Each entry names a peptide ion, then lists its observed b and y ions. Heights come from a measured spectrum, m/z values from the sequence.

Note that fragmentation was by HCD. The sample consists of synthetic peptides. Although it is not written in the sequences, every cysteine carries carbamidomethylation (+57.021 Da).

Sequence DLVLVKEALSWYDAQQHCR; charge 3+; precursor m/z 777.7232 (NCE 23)
1254.709 -> I=10 b11
1079.025 -> I=11 b18++
1077.453 -> I=17 y8
1068.630 -> I=11 b10
1052.026 -> I=25 y17++
1002.491 -> I=85 y16++
999.010 -> I=13 b17++
981.598 -> I=10 b9
945.949 -> I=69 y15++
914.390 -> I=35 y7
896.415 -> I=100 y14++
832.368 -> I=54 y13++
799.363 -> I=18 y6
767.846 -> I=13 y12++
732.328 -> I=12 y11++
728.326 -> I=21 y5
675.786 -> I=15 y10++
632.270 -> I=10 y9++
600.267 -> I=17 y4
540.339 -> I=22 b5
539.230 -> I=20 y8++
472.209 -> I=15 y3
441.271 -> I=48 b4
400.185 -> I=29 y6++
364.666 -> I=9 y5++
335.150 -> I=17 y2
328.187 -> I=55 b3
229.118 -> I=38 b2
175.119 -> I=11 y1

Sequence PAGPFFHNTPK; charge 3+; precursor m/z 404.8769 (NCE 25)
890.452 -> I=10 y7
743.383 -> I=18 y6
617.308 -> I=12 b6
596.315 -> I=34 y5
558.285 -> I=100 y10++
533.759 -> I=5 b10++
522.767 -> I=99 y9++
494.256 -> I=52 y8++
485.233 -> I=25 b9++
470.240 -> I=22 b5
459.256 -> I=24 y4
445.730 -> I=4 y7++
434.709 -> I=12 b8++
377.687 -> I=9 b7++
372.195 -> I=6 y6++
345.213 -> I=5 y3
323.171 -> I=4 b4
298.661 -> I=23 y5++
244.166 -> I=28 y2
226.119 -> I=16 b3
169.097 -> I=20 b2
147.113 -> I=29 y1

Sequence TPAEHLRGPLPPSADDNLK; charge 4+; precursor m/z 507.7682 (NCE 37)
1072.590 -> I=5 b10
862.453 -> I=12 b8
859.416 -> I=38 y8
762.363 -> I=43 y7
690.367 -> I=7 y13++
675.331 -> I=21 y6
649.330 -> I=3 b6
604.294 -> I=23 y5
585.325 -> I=6 b11++
536.799 -> I=100 b10++
489.267 -> I=20 y4
480.257 -> I=43 b9++
478.738 -> I=8 y9++
431.730 -> I=29 b8++
430.211 -> I=7 y8++
403.219 -> I=5 b7++
399.187 -> I=5 b4
374.240 -> I=11 y3
358.201 -> I=4 b10+++
288.156 -> I=5 b8+++
270.145 -> I=11 b3
260.197 -> I=9 y2
199.108 -> I=16 b2
147.113 -> I=28 y1